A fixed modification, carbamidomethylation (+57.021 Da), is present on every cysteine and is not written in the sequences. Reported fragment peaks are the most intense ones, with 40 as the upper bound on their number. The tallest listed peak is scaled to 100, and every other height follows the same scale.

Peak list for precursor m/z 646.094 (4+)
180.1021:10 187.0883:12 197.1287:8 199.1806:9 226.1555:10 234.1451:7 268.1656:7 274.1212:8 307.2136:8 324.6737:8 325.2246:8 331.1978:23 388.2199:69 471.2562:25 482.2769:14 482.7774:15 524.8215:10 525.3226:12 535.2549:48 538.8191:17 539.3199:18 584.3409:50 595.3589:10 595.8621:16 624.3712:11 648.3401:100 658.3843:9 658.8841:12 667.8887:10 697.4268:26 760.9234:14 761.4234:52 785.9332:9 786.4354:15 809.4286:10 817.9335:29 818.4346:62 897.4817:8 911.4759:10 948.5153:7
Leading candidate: KPVALLM(ox)HGLLGSADDWLLM(ox)GPSK, 0.99
Modifications: oxidation on M7 and oxidation on M20 | Elemental formula: C116H189N29O33S2 | Explained intensity: 71% | Cleavages seen: 12 of 23 | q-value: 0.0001 | Species: Bombyx mori | Neutral mass: 2580.347 Da | Order not fixed by the main ion series: K1-P2, A4-G9, G12-D16, S23-K24
Peaks accounted for: int(PV) = 197.1287, b2 = 226.1555, y2 = 234.1451, int(PVA) = 268.1656, b3-H2O = 307.2136, y6++ = 324.6737, b3 = 325.2246, y3 = 331.1978, y4 = 388.2199, y5-CH4SO = 471.2562, b9++ = 482.2769, b9++ 13C = 482.7774, y5 = 535.2549, b10++ = 538.8191, b10++ 13C = 539.3199, y6-CH4SO = 584.3409, b11++ = 595.3589, y6 = 648.3401, b13-H2O++ = 658.3843, b13-H2O++ 13C = 658.8841, y7-CH4SO = 697.4268, y7 = 761.4234, b16++ = 817.9335

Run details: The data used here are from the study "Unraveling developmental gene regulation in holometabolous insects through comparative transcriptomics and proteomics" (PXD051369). The analysed material came from Bombyx mori. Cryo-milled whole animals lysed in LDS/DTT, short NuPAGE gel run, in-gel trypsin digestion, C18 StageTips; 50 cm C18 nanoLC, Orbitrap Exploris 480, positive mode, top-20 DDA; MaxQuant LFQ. Recorded for this sample: material: whole animal; time: egg, freshly laid (white); stage: egg. Digestion enzyme: trypsin. Data were collected with HCD fragmentation on Orbitrap Exploris 480.